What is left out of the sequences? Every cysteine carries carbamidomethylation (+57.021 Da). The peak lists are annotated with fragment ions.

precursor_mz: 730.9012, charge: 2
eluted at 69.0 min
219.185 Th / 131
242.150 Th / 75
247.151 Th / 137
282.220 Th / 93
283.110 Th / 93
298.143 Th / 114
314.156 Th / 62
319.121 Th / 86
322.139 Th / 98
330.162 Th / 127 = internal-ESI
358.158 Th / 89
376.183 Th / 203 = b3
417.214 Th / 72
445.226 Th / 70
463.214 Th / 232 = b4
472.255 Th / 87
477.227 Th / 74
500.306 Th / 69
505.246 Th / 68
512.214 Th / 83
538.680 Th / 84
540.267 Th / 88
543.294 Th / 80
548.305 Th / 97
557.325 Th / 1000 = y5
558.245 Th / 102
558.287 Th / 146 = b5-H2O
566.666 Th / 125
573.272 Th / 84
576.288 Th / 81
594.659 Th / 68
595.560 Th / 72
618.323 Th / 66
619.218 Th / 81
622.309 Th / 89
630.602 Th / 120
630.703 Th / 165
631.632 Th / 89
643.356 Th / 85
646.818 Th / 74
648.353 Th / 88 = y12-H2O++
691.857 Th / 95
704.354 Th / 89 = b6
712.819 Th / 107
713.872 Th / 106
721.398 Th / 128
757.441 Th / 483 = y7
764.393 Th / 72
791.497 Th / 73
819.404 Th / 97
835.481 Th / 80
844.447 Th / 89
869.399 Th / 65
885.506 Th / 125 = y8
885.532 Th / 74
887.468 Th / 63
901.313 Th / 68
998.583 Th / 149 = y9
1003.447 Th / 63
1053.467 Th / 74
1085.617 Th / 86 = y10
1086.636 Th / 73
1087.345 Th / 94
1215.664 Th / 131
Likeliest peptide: FVESIQSIPEALK 90%
Modifications: none; Elemental formula: C67H109N15O21; Calculated monoisotopic mass: 1459.7922 Da; Precursor error: -3.0 ppm; Matched intensity: 37%; Backbone bonds with an ion: 5 of 12; From protein: Required for meiotic nuclear division 1 homolog (RMND1, F1MS81); Organism: Bos taurus

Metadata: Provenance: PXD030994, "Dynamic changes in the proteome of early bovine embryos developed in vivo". Biological source: Bos taurus. Enzymatic digestion was performed using trypsin. Instrument for these spectra: timsTOF Pro.